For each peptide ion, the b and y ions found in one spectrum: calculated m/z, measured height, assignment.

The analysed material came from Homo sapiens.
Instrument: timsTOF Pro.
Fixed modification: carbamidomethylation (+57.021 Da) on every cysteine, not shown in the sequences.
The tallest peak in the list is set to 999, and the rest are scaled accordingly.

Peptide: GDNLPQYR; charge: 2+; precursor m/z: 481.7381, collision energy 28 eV
287.099 320 b3
338.182 809 y2
466.241 646 y3
563.294 999 y4
676.378 554 y5
790.421 190 y6

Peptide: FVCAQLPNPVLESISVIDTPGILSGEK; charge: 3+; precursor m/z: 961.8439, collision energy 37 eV
333.177 799 y3
407.175 635 b3
420.209 649 y4
533.293 728 y5
565.309 999 y11++
606.270 193 b5
614.843 720 y12++
714.901 785 y14++
719.354 421 b6
758.417 585 y15++
800.451 364 y8
816.407 592 b7
901.499 428 y9
977.541 285 y19++
1016.526 671 y10
1083.089 150 y21++
1126.571 549 b10
1129.610 442 y11
1228.678 385 y12
1239.655 321 b11
1315.710 321 y13

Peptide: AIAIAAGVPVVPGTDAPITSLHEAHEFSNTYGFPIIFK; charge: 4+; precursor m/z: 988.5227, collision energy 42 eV
256.166 999 b3
369.250 386 b4
407.265 429 y3
440.287 509 b5
568.345 533 b7
667.414 392 b8
764.471 460 y6
885.946 729 y15++
1116.678 423 b13
1169.579 55 y20++
1495.240 227 y27++

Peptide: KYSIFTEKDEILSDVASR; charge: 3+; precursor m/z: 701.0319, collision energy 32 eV
292.166 666 b2
379.198 487 b3
547.283 533 y5
621.306 912 b10++
634.315 471 y6
677.848 548 b11++
731.873 466 y13++
747.400 999 y7
835.420 338 b14++
860.484 338 y8
869.440 420 b7
905.465 743 y16++
989.526 46 y9
1104.553 261 y10
1354.689 123 b11
1462.738 420 y13

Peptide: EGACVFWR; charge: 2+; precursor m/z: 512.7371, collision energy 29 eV
258.108 20 b3
361.198 216 y2
418.139 24 b4
508.267 999 y3
517.208 15 b5
607.335 123 y4
664.276 16 b6
767.366 622 y5
838.403 141 y6
850.355 8 b7
895.424 48 y7